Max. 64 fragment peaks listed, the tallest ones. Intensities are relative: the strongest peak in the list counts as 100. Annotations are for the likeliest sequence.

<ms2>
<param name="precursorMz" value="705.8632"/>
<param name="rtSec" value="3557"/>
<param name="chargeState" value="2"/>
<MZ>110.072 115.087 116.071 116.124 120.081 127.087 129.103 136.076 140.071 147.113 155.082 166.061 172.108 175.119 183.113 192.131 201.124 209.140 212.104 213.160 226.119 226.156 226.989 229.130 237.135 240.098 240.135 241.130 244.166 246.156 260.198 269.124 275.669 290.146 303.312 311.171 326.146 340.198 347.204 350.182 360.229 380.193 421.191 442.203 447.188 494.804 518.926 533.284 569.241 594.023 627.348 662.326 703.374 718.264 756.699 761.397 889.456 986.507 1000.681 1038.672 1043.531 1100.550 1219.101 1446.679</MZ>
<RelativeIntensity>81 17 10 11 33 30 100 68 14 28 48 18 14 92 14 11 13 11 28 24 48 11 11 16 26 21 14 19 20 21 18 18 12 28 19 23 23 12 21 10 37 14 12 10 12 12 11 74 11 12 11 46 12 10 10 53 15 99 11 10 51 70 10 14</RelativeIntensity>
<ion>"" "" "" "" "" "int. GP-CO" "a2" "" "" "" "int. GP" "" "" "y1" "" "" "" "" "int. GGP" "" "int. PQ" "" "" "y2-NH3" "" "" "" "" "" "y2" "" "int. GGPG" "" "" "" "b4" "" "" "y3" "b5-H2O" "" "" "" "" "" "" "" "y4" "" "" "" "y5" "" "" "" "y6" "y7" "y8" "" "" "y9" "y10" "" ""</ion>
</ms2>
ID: VGGPGGPQVEWTAR (confident)
Mods: none
Molecular formula: C62H95N19O19
Backbone bonds with an ion: 10 of 13
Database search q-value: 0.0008
From protein: Myosin-14 (Myh14, Q6URW6)
Precursor neutral mass: 1409.712 Da
Residues whose order the peaks leave open: V1-P4

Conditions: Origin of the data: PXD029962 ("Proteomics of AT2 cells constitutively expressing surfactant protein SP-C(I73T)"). The biological material was derived from Mus musculus. The sample: strain: C57BL/6J; material: isolated lung alveolar type 2 cells; genotype: Sftpc I73T knock-in (I73T/CreERT). Digestion: trypsin. The peptide ions were fragmented by HCD; the mass spectrometer was Q Exactive HF.